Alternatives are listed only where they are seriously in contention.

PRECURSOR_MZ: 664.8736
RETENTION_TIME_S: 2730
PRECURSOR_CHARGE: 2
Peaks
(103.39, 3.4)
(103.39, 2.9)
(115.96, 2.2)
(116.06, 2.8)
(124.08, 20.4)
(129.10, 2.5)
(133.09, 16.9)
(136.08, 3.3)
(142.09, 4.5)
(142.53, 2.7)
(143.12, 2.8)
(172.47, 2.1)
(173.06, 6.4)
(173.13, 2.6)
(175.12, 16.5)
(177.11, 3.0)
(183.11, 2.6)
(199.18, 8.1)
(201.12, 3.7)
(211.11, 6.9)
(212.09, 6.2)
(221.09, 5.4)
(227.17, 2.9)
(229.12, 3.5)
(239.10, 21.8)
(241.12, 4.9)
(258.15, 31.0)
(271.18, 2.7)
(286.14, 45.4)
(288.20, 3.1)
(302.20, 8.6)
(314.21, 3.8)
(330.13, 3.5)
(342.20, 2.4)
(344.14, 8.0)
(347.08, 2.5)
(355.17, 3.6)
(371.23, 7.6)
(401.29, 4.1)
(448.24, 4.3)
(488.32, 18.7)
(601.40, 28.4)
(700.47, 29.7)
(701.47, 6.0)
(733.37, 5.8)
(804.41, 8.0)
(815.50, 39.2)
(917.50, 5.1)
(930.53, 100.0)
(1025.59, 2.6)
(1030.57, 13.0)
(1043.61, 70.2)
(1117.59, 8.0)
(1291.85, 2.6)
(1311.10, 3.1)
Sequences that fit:
- DGIIDDVISLIR 99%
Error: -1.6 ppm; Explained intensity: 69%; Measured neutral mass: 1327.733 Da; Residues the ladder does not order: D1-G2
Matched peaks:
y8 930.53
y9 1043.61
b3 286.14
y7 815.50
a3 258.15
y6 700.47
y5 601.40
y4 488.32
y1 175.12
int(II-CO) 199.18
int(IDD) 344.14
b2 173.06
y3 401.29
int(ISL) 314.21
int(IS) 201.12
int(DDV) 330.13
int(ID) 229.12
y2 288.20
int(II) 227.17
y2-NH3 271.18
int(IS-CO) 173.13
int(IS-H2O) 183.11
int(IID) 342.20

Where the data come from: The sample was prepared from Ursus arctos arctos. Sample conditions: material: blood plasma (EDTA); extract: 50K MWCO filter permeate. Digestion protease: trypsin. Instrument = Q Exactive HF; fragmentation = HCD.